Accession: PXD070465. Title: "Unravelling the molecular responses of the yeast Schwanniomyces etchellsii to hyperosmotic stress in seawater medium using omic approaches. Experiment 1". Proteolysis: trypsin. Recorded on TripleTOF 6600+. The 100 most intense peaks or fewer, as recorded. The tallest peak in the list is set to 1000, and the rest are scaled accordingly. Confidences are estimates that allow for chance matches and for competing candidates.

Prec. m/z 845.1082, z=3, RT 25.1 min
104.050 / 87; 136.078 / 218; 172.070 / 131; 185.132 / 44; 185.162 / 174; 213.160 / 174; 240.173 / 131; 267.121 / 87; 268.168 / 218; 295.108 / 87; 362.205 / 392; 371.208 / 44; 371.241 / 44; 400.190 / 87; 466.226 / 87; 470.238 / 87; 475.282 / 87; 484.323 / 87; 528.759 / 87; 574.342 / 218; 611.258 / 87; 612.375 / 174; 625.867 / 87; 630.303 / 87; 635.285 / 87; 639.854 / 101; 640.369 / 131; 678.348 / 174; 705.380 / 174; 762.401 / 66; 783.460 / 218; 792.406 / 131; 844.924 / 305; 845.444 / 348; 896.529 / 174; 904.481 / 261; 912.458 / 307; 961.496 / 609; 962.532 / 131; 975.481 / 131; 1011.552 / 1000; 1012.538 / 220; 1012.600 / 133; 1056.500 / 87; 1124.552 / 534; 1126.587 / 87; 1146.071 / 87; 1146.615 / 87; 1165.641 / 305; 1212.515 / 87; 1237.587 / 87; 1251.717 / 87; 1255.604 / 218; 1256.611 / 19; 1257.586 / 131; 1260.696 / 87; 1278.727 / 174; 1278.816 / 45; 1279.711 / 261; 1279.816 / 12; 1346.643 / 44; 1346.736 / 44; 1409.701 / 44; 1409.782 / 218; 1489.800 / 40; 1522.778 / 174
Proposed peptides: {"RITLQGNLDPGIMYGSNEVISQK": "99%"}
Mods: none
Formula: C109H181N31O36S
Mass error: +0.8 ppm
Matched intensity: 55%
Bond coverage: 13 of 22
Precursor neutral mass: 2532.303 Da
Residues whose order the peaks leave open: R1-T3, G6-N7, P10-G11, S16-V19, S21-K23
Peak annotations:
imm(Y) 136.08
internal GN 172.07
internal VI 213.16
internal PGI 268.17
y3 362.21
b3 371.24
y4 475.28
b4 484.32
b5 612.38
b12^2 639.85
b13^2 705.38
b7 783.46
b8 896.53
y8 904.48
y9 961.50
b9 1011.55
y10 1124.55
b11 1165.64
y11-H2O 1237.59
y11 1255.60
y11 13C 1256.61
b12-H2O 1260.70
b12 1278.73
b13 1409.78
y14 1522.78